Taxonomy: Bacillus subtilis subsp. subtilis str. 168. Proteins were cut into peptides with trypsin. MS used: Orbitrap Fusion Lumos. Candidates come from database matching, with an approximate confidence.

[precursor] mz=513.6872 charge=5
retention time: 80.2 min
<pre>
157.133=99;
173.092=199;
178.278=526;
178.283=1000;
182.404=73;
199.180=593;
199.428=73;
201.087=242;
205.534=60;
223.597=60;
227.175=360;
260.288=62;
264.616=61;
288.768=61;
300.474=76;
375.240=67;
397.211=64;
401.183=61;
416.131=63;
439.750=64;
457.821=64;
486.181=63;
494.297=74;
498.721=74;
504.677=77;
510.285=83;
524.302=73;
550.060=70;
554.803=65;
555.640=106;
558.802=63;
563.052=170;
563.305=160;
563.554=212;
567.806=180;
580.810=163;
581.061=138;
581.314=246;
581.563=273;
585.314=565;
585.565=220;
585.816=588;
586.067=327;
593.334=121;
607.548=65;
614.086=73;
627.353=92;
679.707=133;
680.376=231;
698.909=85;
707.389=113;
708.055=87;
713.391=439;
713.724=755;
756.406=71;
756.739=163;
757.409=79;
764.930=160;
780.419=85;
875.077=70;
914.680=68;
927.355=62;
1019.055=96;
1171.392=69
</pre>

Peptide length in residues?
The peptide has 23 residues.

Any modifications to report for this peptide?
No modification to report.

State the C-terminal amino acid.
It is lysine (K).

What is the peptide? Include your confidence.
LLAETGTTLHMVLHAVFHVFLSK
Reliability: 99%

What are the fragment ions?
y4 = 494.297 | y9++ = 524.302 | y12++ = 698.909 | y14+++ = 555.640 | y15+++ = 593.334 | y18++ = 1019.055 | y18+++ = 679.707 | y19+++ = 713.391 | y20+++ = 756.406 | b2 = 227.175 | b16+++ = 563.305 | a2 = 199.180 | precursor-NH3^5 = 510.285 | y19+++ M+1 = 713.724 | y20+++ M+1 = 756.739